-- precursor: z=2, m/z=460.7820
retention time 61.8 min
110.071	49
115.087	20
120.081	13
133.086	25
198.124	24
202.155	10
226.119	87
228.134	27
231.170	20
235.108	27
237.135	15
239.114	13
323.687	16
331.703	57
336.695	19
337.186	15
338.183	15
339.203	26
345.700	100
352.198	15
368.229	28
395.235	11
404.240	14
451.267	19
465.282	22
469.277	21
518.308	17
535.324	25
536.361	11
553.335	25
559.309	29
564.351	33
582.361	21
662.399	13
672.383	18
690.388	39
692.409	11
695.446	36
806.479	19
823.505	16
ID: PQILTHVI
Posterior probability: 99%
Modifications: none
Formula: C43H73N11O11
Calculated mass: 919.5491 Da
Mass error: +0.4 ppm
Intensity explained: 73%
Bonds covered: 7 of 7
Residues whose order the peaks leave open: none
Marked peaks: 231.170 y2; 368.229 y3; 469.277 y4; 582.361 y5; 695.446 y6; 823.505 y7; 226.119 b2; 339.203 b3; 553.335 b5; 690.388 b6; 345.700 b6(2+); 395.235 b7(2+); 451.267 y4-H2O; 564.351 y5-H2O; 806.479 y7-NH3; 535.324 b5-H2O; 672.383 b6-H2O; 336.695 b6-H2O(2+); 337.186 b6-NH3(2+); 198.124 a2; 662.399 a6; 237.135 int. HV; 239.114 int. TH; 338.183 int. THV; 352.198 int. LTH; 465.282 int. ILTH; 110.071 immonium H

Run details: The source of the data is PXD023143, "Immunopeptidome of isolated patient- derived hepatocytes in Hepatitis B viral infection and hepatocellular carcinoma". This sample is of Homo sapiens origin. The sample: extract: HLA-I bound peptides (immunoprecipitation). The peptides were measured without protease digestion. MS instrument: Orbitrap Fusion Lumos | fragmentation: HCD.